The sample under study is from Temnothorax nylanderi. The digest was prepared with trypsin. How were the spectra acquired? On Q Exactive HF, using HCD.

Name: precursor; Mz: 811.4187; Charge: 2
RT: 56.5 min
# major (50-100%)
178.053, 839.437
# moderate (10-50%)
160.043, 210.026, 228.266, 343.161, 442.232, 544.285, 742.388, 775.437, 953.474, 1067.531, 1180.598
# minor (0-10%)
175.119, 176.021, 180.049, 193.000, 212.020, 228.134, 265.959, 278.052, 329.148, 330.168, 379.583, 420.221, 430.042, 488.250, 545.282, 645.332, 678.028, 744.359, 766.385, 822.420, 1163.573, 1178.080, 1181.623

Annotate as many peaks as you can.
m/z 175.119: y1
m/z 544.285: y5
m/z 645.332: y6
m/z 742.388: y7
m/z 839.437: y8
m/z 420.221: y8++
m/z 953.474: y9
m/z 1067.531: y10
m/z 1180.598: y11
m/z 228.134: b2
m/z 343.161: b3
m/z 442.232: b4
m/z 822.420: y8-NH3
m/z 1163.573: y11-NH3
m/z 766.385: b7-NH3
m/z 329.148: int(NDV)

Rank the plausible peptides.
- INDVLNNPPTPGSQR (firm, 99%)